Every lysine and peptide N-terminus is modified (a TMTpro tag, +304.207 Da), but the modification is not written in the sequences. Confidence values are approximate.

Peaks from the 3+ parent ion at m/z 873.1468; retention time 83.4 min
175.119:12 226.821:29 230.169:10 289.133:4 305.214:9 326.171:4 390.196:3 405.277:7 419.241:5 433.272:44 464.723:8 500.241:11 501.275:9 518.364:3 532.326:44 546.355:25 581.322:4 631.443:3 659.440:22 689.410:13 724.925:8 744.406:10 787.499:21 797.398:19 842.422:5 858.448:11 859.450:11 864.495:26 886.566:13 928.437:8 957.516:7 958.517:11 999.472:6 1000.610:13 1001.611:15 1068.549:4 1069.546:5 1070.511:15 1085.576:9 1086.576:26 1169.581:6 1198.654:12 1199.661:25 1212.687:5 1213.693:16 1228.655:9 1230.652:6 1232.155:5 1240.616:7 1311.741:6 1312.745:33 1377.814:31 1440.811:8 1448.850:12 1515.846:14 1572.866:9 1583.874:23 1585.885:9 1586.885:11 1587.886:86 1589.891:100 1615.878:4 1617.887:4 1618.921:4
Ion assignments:
175.119  y1+
305.214  cleaved tag
501.275  y5+
581.322  b2+
689.410  y10++
724.925  y11++
797.398  b4+
928.437  b5+
999.472  b6+
1070.511  b7+
1169.581  b8+
1240.616  b9+
1377.814  y10+
1448.850  y11+
First choice: FESEMAAVAPSFLKPGTAR - 99%
Calculated monoisotopic mass: 2616.4231 Da
Share of listed intensity explained: 17%
Cleavages seen: 9 of 18
Species: Bdellovibrio bacteriovorus
Residues whose order the peaks leave open: F1-E2, S3-E4, P10-K14, P15-A18
Looks chimeric with: QLIQVNPDILMR, 2+, precursor 872.51. Ions: y3+ 419.241, y4+ 532.326, b2+ 546.355, b3+ 659.440, y6+ 744.406, b4+ 787.499, y7+ 858.448, b5+ 886.566, y8+ 957.516, b6+ 1000.610, y9+ 1085.576, y10+ 1198.654, b8+ 1212.687, y11+ 1311.741

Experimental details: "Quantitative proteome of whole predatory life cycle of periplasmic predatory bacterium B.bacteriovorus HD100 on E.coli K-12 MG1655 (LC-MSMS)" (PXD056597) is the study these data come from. Material from Bdellovibrio bacteriovorus HD100 was analysed. Sample details: strain: HD100 and K-12 MG1655; material: cell pellet; genotype: wild type; medium: Ca/HEPES buffer. Proteins were proteolysed with trypsin. Which instrument? Orbitrap Fusion Lumos.